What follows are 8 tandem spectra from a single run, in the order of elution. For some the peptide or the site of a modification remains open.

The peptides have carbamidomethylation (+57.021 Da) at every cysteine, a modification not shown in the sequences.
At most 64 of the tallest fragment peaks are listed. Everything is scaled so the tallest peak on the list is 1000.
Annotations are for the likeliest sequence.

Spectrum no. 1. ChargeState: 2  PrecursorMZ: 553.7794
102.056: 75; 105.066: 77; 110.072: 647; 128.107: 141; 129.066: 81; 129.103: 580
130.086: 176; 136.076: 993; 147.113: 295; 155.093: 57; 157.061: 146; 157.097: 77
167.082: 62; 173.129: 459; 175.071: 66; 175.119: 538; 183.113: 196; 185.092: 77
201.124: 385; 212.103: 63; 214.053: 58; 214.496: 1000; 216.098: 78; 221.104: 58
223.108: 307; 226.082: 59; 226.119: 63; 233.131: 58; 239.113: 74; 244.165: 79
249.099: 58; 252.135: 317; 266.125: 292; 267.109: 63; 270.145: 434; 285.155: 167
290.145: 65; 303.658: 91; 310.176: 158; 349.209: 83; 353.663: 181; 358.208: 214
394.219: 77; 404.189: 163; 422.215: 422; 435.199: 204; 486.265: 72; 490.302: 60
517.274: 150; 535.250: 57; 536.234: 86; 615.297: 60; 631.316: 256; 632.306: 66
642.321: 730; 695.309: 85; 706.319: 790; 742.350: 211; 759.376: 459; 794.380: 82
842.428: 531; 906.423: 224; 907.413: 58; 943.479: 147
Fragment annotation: y1 +R = 175.12, y2 +D = 290.15, y6 = 706.32, y6^2+ = 353.66, b2 +VT = 201.12, y6-CH4SO = 642.32, y9-CH4SO = 943.48, b2-H2O = 183.11, b3-H2O = 270.15, a2 = 173.13
Leading candidate: VTSLPAM[+15.9949]TDR
Posterior probability: 65%
Observed mass: 1105.544 Da

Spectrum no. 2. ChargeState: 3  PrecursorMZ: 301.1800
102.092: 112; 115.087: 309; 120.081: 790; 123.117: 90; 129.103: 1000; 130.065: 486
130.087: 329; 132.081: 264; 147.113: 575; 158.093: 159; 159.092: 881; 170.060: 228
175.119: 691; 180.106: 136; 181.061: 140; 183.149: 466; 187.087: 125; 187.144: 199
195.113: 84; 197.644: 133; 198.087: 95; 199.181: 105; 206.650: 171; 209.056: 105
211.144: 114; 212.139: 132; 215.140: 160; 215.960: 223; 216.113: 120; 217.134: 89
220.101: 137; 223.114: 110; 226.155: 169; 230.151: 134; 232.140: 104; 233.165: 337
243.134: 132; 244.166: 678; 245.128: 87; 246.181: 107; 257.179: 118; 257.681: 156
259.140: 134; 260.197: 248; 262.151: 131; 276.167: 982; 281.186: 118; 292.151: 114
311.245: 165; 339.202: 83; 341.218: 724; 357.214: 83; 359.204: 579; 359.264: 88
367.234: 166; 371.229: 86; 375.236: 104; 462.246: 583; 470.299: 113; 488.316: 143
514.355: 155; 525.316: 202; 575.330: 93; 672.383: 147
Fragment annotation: y1 +R = 175.12, y2 +T = 276.17, y3 +W = 462.25, y4 +I = 575.33, y5 +P = 672.38, b2 +TK = 230.15, y1-NH3 = 158.09, y2-NH3 = 259.14, y3-NH3^2+ = 223.11, b2-H2O = 212.14, KPIW internal = 525.32, imm(W) = 159.09
Leading candidate: TKPIWTR
Posterior probability: 90%
Monoisotopic mass: 900.5181 Da; Error: +0.0 ppm; Matched intensity: 27%; Bonds covered: 5 of 6; Observed mass: 900.518 Da

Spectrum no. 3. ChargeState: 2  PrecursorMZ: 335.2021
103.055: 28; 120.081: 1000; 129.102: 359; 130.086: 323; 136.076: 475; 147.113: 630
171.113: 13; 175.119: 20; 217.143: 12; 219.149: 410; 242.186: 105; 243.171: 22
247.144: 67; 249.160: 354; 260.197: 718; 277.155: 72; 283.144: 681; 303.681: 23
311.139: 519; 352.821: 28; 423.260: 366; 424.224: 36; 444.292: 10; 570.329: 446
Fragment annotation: nothing assigned
Leading candidate: no reliable match
Observed mass: 668.390 Da

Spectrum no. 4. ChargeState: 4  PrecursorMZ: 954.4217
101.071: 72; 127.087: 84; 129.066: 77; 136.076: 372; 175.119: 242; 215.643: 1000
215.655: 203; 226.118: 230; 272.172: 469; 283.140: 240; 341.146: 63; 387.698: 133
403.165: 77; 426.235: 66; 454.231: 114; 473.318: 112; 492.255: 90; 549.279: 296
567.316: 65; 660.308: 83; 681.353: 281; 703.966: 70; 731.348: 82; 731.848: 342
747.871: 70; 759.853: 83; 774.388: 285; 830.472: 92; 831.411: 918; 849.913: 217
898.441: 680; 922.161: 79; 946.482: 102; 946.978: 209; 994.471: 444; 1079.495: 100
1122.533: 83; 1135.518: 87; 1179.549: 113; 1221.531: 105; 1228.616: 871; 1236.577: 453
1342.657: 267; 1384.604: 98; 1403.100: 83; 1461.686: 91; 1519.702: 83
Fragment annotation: y1 +R = 175.12, y2 +P = 272.17, y4 +GY = 492.26, y5 +G = 549.28, y7 +PQ = 774.39, y7^2+ = 387.70, y8 +G = 831.41, y9 +Y = 994.47, y10 +Q = 1122.53, y11 +G = 1179.55, y12 +G = 1236.58, y14 +PQ = 1461.69, y14^2+ = 731.35, y15^2+ +G = 759.85, b2 +QP = 226.12, y6-NH3 = 660.31, b13-NH3 = 1221.53, b14-NH3 = 1384.60, a1 = 101.07, GPQ internal = 283.14, imm(Y) = 136.08
Leading candidate: QPSGGQIHTGMGSYQQNSMGSYGPQGGQYGPQGGYPR
Posterior probability: 90%
Monoisotopic mass: 3813.6649 Da; Error: -1.9 ppm; Matched intensity: 48%; Bonds covered: 13 of 36; Observed mass: 3813.658 Da

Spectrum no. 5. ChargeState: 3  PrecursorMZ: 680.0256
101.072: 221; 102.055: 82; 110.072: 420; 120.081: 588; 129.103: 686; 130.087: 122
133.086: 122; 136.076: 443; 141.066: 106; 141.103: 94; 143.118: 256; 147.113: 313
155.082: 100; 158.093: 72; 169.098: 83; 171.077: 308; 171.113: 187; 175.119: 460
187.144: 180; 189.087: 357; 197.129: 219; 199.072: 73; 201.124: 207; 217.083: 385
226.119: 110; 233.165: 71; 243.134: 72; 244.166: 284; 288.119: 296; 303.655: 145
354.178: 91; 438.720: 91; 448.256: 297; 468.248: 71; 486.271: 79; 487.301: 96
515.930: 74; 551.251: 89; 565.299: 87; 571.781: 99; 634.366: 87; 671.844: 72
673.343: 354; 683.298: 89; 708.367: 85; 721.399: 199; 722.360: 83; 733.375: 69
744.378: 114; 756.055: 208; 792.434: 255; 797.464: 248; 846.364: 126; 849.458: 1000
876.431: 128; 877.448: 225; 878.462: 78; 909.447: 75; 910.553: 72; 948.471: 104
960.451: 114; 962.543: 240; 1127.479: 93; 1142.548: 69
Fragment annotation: nothing assigned
Leading candidate: unidentified
Observed mass: 2037.055 Da
Seems to contain ions of: QHLGATGGPGAQLGASFLQAR, charge 3, m/z 679.69; its peaks: y1 = 175.12, y4 = 487.30, y5 = 634.37, y6 = 721.40, b8 = 722.36, y7 = 792.43, y8 = 849.46, b10 = 876.43, y9 = 962.54

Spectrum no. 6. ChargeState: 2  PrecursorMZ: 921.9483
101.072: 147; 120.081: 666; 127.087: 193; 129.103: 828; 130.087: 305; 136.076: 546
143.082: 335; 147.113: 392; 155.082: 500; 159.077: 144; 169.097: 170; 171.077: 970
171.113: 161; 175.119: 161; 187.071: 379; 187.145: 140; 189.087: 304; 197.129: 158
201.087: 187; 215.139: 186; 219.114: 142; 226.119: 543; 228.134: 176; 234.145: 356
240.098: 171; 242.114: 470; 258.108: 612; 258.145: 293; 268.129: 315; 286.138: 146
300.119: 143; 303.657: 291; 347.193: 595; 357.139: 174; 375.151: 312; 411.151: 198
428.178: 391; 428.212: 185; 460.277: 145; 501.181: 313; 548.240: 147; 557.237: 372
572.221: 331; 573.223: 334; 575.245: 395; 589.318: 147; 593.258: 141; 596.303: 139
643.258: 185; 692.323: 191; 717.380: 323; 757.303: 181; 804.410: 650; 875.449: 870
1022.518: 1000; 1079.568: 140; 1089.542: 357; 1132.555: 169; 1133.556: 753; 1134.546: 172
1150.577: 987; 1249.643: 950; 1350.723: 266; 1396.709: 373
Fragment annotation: nothing assigned
Leading candidate: unknown
Observed mass: 1841.882 Da
Seems to contain ions of: STGEAFVQFASQEIAEK, charge 2, m/z 921.45; its peaks: y1 = 147.11, b2 = 189.09, y3 = 347.19, b4 = 375.15, y4 = 460.28, y5 = 589.32, b6 = 593.26, b7 = 692.32, y6 = 717.38, y7 = 804.41, y8 = 875.45, y9 = 1022.52, y10 = 1150.58, y11 = 1249.64, y12 = 1396.71

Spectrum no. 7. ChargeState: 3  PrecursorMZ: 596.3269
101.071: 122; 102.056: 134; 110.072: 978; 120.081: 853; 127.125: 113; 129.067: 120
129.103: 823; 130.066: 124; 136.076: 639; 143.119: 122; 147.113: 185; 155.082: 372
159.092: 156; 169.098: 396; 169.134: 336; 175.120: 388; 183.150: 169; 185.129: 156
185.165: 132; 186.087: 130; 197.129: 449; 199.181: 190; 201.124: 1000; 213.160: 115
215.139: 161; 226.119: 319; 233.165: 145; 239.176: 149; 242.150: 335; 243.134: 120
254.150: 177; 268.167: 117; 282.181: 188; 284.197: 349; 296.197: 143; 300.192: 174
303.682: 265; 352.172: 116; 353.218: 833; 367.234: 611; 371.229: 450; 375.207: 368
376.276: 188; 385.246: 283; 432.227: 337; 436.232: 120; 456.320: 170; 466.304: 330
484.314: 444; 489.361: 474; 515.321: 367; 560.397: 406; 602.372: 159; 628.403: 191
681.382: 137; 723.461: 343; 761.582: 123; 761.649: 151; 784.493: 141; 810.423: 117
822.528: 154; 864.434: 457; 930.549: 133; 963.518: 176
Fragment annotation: nothing assigned
Leading candidate: unidentified
Observed mass: 1785.959 Da

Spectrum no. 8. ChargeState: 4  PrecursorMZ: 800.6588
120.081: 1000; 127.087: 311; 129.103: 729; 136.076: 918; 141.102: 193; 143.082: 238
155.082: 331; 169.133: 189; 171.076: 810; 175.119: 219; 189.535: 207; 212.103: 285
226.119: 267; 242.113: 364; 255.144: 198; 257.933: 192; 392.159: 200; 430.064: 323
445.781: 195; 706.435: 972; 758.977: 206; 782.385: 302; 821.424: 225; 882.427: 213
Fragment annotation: nothing assigned
Leading candidate: no confident match
Observed mass: 3198.606 Da

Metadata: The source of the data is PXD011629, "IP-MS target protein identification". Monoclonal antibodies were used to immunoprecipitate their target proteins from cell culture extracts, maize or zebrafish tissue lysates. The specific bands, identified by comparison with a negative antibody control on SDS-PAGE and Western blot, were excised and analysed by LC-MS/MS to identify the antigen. Antibody cross-linked to CNBr-activated Sepharose 4B, pull-down from membrane or nuclear extracts; target band excised from Coomassie-stained SDS-PAGE, in-gel digested; LC-MS/MS on Q Exactive or LTQ Orbitrap Velos. Conditions of this sample: material: SDS-PAGE gel band of immunoprecipitate; treatment: immunoprecipitation with monoclonal antibody; extract: antibody pull-down, in-gel digest. Peptides were produced with trypsin as the protease. Fragment ions were generated by HCD.